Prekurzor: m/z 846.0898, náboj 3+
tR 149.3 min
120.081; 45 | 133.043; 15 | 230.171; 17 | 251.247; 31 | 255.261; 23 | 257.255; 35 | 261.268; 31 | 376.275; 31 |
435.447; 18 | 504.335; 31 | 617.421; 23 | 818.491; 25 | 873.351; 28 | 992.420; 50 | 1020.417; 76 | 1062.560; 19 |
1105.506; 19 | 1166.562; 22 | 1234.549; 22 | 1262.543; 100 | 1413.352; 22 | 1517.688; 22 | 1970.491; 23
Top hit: EGRPSGEC(+57.02)FIELVDESNLQK(+229.16)
Reliability: 90%
Monoisotopic mass: 2535.2478 Da; Mass error: -0.1 ppm; Bond coverage: 8 of 19; Observed mass: 2535.248 Da; Order not fixed by the main ion series: E1-C8, I10-E11, L12-V13, D14-E15, S16-N17
Identified fragments:
120.081; 45 immonium F | 133.043; 15 immonium C(cam) | 230.171; 17 cleaved tag | 251.247; 31 ? | 255.261; 23 ? | 257.255; 35 ? | 261.268; 31 ? | 376.275; 31 y1 |
435.447; 18 ? | 504.335; 31 y2 | 617.421; 23 y3 | 818.491; 25 y5 | 873.351; 28 b8 | 992.420; 50 a9 | 1020.417; 76 b9 | 1062.560; 19 y7 |
1105.506; 19 ? | 1166.562; 22 ? | 1234.549; 22 a11 | 1262.543; 100 b11 | 1413.352; 22 ? | 1517.688; 22 ? | 1970.491; 23 ?

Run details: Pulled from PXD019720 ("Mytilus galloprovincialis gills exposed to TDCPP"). The sample analysed here came from Mytilus galloprovincialis. The sample: run type: fraction series; material: gills; mixed conditions: control, solvent control (acetone) and TDCPP 10 µg/L at 7 and 28 days; extract: high pH reversed-phase peptide fraction; fraction: fraction 2. Proteolysis: trypsin. What were the spectra measured on? LTQ Orbitrap Elite.